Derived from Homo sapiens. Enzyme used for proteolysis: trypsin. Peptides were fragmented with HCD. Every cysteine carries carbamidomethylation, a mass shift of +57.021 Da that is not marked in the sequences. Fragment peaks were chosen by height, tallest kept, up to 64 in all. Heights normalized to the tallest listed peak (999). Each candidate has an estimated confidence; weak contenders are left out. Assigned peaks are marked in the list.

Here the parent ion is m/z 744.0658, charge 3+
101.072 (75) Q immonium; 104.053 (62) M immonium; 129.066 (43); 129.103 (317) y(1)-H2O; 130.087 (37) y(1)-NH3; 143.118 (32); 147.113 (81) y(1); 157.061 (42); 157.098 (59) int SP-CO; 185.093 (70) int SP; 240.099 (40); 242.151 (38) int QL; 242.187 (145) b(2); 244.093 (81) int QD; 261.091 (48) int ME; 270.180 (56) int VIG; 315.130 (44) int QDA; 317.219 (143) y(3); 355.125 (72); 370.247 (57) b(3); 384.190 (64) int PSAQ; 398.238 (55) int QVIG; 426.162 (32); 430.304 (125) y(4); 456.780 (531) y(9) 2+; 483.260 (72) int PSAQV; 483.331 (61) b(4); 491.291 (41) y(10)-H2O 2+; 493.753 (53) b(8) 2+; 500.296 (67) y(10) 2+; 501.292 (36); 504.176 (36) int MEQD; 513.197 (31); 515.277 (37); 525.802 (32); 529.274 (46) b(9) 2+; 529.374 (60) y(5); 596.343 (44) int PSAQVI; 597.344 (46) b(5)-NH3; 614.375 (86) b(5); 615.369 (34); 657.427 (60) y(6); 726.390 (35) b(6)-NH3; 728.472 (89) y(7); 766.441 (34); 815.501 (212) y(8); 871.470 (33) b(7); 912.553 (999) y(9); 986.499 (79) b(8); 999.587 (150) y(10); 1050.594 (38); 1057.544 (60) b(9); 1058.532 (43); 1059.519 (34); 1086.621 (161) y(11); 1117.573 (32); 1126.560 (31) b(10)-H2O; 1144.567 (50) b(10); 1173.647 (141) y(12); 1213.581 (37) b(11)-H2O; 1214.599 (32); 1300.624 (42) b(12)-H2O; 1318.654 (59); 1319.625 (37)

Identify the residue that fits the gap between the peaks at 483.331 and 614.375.
A difference of 131.044 is observed; it matches methionine (M), residue mass 131.040.

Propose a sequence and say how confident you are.
LKQLMEQDASSSPSAQVIGLK (99%)

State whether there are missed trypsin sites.
1, located after K2.

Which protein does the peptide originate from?
Oxysterol-binding protein-related protein 3 (OSBPL3, Q9H4L5), residues 361 to 381.